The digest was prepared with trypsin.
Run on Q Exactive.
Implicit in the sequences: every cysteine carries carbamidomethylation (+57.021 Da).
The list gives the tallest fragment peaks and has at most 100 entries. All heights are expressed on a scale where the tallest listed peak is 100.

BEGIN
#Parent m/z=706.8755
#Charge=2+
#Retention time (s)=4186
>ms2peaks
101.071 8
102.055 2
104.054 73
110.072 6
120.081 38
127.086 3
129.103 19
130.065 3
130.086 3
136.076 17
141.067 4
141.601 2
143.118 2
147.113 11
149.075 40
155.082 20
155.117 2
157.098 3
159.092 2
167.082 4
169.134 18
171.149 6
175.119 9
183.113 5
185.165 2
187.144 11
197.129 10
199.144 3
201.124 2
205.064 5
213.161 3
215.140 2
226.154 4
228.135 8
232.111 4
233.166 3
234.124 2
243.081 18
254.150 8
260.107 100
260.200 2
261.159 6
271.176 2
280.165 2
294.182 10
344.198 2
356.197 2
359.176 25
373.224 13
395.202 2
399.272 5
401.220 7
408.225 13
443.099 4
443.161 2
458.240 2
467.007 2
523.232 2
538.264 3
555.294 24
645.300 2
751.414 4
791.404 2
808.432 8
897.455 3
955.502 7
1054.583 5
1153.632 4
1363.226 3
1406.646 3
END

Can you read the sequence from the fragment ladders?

Precursor m/z = 706.8755, charge = 2+, neutral mass = 1411.736 Da.

Take water plus a proton (19.018) as the start and read the y series from the C-terminus:
y1 147.113: +128.095 = K
y2 294.182: +147.069 = F
y3 408.225: +114.043 = N
y4 555.294: +147.069 = F
y6 751.414: +196.120 = a gap that could be P + V
y7 808.432: +57.018 = G
y8 955.502: +147.070 = F
y9 1054.583: +99.081 = V
y10 1153.632: +99.049 = V
From the last y ion to the whole peptide (MH+): 259.11 = a gap that could be C(+57.02) + V, or M + Q

With a proton (1.007) as the starting point, the b ladder from the N-terminus reads:
b2 260.107: +259.100 = a gap that could be C(+57.02) + V, or M + Q
b3 359.176: +99.069 = V
b4 458.240: +99.064 = V

Sequence with mass gaps: [259.100 Da]VVFG[196.120 Da]FNFK.

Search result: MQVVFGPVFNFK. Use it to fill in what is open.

- MQ: calculated 259.099, observed 259.100
- PV: calculated 196.121, observed 196.120
Its calculated mass is 1411.732 Da, and the precursor gives 1411.736.

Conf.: confident
Peak identities:
mz,ion
260.11,b2
104.05,Imm-M
120.08,Imm-F
359.18,b3
555.29,y4
155.08,internal GP
129.10,y1-H2O
243.08,b2-NH3
169.13,internal PV-CO
408.23,y3
147.11,y1
294.18,y2
197.13,internal PV
808.43,y7
101.07,Imm-Q
254.15,internal GPV
228.14,internal QV
955.50,y8
401.22,internal VFGP
171.15,internal VV-CO
1054.58,y9
232.11,a2
751.41,y6
1153.63,y10
130.09,y1-NH3
127.09,internal GP-CO
538.26,y4-NH3
199.14,internal VV
645.30,b6-NH3
791.40,y7-NH3
458.24,b4
344.20,internal PVF